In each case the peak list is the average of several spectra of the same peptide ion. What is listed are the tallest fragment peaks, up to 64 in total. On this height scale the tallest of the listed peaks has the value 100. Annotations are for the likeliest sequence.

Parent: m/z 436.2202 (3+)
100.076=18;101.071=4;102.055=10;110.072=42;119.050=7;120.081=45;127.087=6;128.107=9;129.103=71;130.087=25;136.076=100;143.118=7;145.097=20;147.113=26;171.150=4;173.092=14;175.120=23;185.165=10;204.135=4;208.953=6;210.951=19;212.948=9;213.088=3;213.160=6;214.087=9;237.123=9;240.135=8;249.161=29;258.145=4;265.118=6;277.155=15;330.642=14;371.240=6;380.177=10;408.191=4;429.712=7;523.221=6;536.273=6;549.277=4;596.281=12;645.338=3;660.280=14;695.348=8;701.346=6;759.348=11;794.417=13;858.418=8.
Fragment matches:
ion	m/z
y1	147.113
y2	204.135
y4	408.191
y5	523.221
y6	660.280
y6 2+	330.642
y7	759.348
y7 2+	380.177
y8	858.418
y8 2+	429.712
b2	173.092
y1-H2O	129.103
y1-NH3	130.087
y6-CH4SO	596.281
y7-CH4SO	695.348
y8-CH4SO	794.417
a2	145.097
internal IV-CO	185.165
internal IV	213.160
internal TY-CO	237.123
internal YI-CO	249.161
internal TY	265.118
internal YI	277.155
imm H	110.072
imm Y	136.076
Putative IDs:
#1 ATYIVVHDGM(+15.99)GK (0.99)
Calculated mass: 1305.6387 Da
Explained intensity: 69%
Bonds covered: 8 of 11
Protein: Uncharacterized Nudix hydrolase YfcD (yfcD, P65556)
Protein positions: 39-50
Organism: Escherichia coli
Order not fixed by the main ion series: A1-T2, Y3-I4, G9-M10

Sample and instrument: The sample analysed here came from Escherichia coli. Fragment ions were generated by HCD.